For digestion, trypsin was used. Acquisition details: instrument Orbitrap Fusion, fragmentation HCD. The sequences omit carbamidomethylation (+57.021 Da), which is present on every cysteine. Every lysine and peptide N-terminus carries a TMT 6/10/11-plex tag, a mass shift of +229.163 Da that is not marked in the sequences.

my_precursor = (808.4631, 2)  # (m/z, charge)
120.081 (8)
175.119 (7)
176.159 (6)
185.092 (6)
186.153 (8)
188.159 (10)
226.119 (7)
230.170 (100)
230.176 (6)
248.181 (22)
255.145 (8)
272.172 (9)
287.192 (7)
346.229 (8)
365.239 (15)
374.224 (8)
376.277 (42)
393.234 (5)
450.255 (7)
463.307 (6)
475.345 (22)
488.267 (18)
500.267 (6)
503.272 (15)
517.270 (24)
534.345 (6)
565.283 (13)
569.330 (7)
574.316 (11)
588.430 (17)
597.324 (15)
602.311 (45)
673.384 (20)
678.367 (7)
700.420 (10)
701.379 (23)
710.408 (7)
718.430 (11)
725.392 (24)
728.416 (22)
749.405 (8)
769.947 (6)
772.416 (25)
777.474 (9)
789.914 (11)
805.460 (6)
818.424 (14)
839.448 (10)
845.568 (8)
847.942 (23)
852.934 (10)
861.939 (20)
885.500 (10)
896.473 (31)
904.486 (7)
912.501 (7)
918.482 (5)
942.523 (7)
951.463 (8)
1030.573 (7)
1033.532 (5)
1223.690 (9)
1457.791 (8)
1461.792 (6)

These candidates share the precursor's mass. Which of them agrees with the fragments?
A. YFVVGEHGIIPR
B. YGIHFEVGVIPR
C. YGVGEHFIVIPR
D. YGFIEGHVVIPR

YGFIEGHVVIPR, candidate D.

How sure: secure
Interpreted peaks:
intact tag 230.170
b6 896.473
b7 2+ 517.270
b3 597.324
a1 365.239
b5 839.448
y2 272.172
y7 777.474
y11 1223.690
y2-NH3 255.145
F immonium 120.081
b4 710.408
a3 569.330
y1 175.119
b2 450.255
b1 393.234
b7 1033.532
Likely also present: SNSPLPSIQLQPQSPSASK, charge 3, m/z 808.79; its peaks: y1 376.277, y2 463.307, y3 534.345, y5 718.430, b5 728.416, y6 805.460, b7 912.501, y8 1030.573